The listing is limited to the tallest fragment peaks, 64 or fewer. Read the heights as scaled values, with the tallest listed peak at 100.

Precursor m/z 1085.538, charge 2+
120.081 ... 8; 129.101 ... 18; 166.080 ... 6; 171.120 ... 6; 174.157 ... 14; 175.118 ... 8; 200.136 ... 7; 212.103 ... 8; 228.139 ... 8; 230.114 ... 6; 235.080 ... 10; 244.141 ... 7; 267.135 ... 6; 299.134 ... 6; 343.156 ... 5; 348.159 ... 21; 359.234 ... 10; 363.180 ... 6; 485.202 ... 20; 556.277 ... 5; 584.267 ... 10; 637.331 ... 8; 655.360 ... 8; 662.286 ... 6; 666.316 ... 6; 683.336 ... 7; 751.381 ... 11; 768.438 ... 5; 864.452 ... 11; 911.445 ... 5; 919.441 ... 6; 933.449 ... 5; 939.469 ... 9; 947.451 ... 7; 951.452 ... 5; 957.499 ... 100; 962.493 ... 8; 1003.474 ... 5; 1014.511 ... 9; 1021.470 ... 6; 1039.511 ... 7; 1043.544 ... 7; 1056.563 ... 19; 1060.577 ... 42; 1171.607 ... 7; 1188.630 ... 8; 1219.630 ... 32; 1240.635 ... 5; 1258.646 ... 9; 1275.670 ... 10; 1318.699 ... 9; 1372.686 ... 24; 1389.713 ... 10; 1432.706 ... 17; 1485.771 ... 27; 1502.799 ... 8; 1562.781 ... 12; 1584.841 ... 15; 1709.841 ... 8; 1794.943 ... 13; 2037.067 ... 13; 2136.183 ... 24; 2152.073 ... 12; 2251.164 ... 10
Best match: M(+15.99)SILFEDVYVPGSETPTLR (high, 90%)
Modifications: oxidation on M1 | Formula: C97H152N22O32S | Matched intensity: 30% | Bonds covered: 8 of 18 | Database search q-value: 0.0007
Interpreted peaks:
120.081 ... 8 (Imm-F); 129.101 ... 18 (unassigned); 166.080 ... 6 (unassigned); 171.120 ... 6 (unassigned); 174.157 ... 14 (unassigned); 175.118 ... 8 (y1); 200.136 ... 7 (unassigned); 212.103 ... 8 (unassigned); 228.139 ... 8 (unassigned); 230.114 ... 6 (unassigned); 235.080 ... 10 (unassigned); 244.141 ... 7 (unassigned); 267.135 ... 6 (unassigned); 299.134 ... 6 (unassigned); 343.156 ... 5 (unassigned); 348.159 ... 21 (b3); 359.234 ... 10 (unassigned); 363.180 ... 6 (unassigned); 485.202 ... 20 (unassigned); 556.277 ... 5 (unassigned); 584.267 ... 10 (unassigned); 637.331 ... 8 (unassigned); 655.360 ... 8 (unassigned); 662.286 ... 6 (unassigned); 666.316 ... 6 (unassigned); 683.336 ... 7 (unassigned); 751.381 ... 11 (unassigned); 768.438 ... 5 (unassigned); 864.452 ... 11 (unassigned); 911.445 ... 5 (unassigned); 919.441 ... 6 (unassigned); 933.449 ... 5 (b8-H2O); 939.469 ... 9 (unassigned); 947.451 ... 7 (unassigned); 951.452 ... 5 (b8); 957.499 ... 100 (y9); 962.493 ... 8 (unassigned); 1003.474 ... 5 (unassigned); 1014.511 ... 9 (unassigned); 1021.470 ... 6 (unassigned); 1039.511 ... 7 (unassigned); 1043.544 ... 7 (unassigned); 1056.563 ... 19 (y10); 1060.577 ... 42 (unassigned); 1171.607 ... 7 (unassigned); 1188.630 ... 8 (unassigned); 1219.630 ... 32 (y11); 1240.635 ... 5 (unassigned); 1258.646 ... 9 (unassigned); 1275.670 ... 10 (unassigned); 1318.699 ... 9 (y12); 1372.686 ... 24 (unassigned); 1389.713 ... 10 (unassigned); 1432.706 ... 17 (unassigned); 1485.771 ... 27 (unassigned); 1502.799 ... 8 (unassigned); 1562.781 ... 12 (y14); 1584.841 ... 15 (unassigned); 1709.841 ... 8 (y15); 1794.943 ... 13 (unassigned); 2037.067 ... 13 (unassigned); 2136.183 ... 24 (unassigned); 2152.073 ... 12 (unassigned); 2251.164 ... 10 (unassigned)

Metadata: Peptides were generated by digestion with trypsin.